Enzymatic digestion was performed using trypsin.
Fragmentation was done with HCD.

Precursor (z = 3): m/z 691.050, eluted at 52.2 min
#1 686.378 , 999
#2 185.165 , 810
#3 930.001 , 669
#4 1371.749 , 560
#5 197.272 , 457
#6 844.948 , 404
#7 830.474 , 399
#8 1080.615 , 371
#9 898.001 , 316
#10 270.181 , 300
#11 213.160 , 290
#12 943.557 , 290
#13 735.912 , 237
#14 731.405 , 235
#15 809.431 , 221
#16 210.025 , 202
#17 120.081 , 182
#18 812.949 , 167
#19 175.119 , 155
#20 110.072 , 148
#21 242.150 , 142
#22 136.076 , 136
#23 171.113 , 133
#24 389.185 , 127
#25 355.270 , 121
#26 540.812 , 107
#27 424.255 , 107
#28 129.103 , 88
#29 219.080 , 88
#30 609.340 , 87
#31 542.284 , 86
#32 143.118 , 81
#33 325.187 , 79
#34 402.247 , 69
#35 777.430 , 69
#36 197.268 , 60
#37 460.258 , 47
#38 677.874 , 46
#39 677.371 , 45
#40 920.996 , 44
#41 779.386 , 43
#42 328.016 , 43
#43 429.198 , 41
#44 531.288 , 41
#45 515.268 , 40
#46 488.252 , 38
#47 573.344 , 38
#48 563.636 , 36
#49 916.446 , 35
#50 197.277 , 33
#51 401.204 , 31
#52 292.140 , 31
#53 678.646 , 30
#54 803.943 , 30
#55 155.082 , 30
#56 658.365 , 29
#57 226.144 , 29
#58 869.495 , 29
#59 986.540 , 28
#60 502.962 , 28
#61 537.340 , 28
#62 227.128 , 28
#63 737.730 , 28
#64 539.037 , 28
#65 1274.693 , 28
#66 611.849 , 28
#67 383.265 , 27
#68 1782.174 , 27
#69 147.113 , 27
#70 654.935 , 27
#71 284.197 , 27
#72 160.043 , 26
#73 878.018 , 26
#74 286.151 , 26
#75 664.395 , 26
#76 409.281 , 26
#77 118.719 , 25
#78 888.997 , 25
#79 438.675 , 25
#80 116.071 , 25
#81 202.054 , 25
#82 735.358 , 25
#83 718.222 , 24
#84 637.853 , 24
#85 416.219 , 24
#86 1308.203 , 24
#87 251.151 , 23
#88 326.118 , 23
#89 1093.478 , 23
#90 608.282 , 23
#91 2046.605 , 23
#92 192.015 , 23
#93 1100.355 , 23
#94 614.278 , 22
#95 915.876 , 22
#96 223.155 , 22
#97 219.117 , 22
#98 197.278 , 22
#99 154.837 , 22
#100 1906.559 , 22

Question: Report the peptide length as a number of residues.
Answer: The peptide is 19 residues long.

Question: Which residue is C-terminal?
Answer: It is arginine (R).

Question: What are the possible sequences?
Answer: {"VLGLAM[Oxidation]VPGHHIVSIEVQR": "90%"}

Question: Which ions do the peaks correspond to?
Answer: 110.072 = imm H | 143.118 = internal LG-CO | 155.082 = internal PG | 171.113 = internal LG | 175.119 = y1 | 185.165 = a2 | 213.160 = b2 | 219.080 = internal AM[Oxidation] | 223.155 = internal HI-CO | 242.150 = internal GLA | 251.151 = internal HI | 270.181 = b3 | 284.197 = internal LGL | 286.151 = y2-NH3 | 292.140 = internal PGH | 355.270 = a4 | 383.265 = b4 | 389.185 = internal GLAM[Oxidation] | 402.247 = y3 | 429.198 = internal PGHH | 531.288 = y4 | 537.340 = b6-CH4SO | 540.812 = y9 2+ | 542.284 = internal PGHHI | 609.340 = y10 2+ | 637.853 = y11 2+ | 677.371 = y12-H2O 2+ | 677.874 = y12-H2O 2+ 13C | 686.378 = y12 2+ | 731.405 = y6 | 735.912 = y13 2+ | 777.430 = y14-CH4SO 2+ | 809.431 = y14 2+ | 812.949 = y15-CH4SO 2+ | 830.474 = y7 | 844.948 = y15 2+ | 898.001 = y17-CH4SO 2+ | 920.996 = y17-H2O 2+ | 930.001 = y17 2+ | 943.557 = y8 | 986.540 = y18 2+ | 1080.615 = y9 | 1274.693 = y11 | 1371.749 = y12

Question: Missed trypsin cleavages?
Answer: No missed sites.

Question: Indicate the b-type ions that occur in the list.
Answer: b2, b3 and b4.

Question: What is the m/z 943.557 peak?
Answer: The identity of the m/z 943.557 peak is y8: the last 8 residues (IVSIEVQR), charge 1+.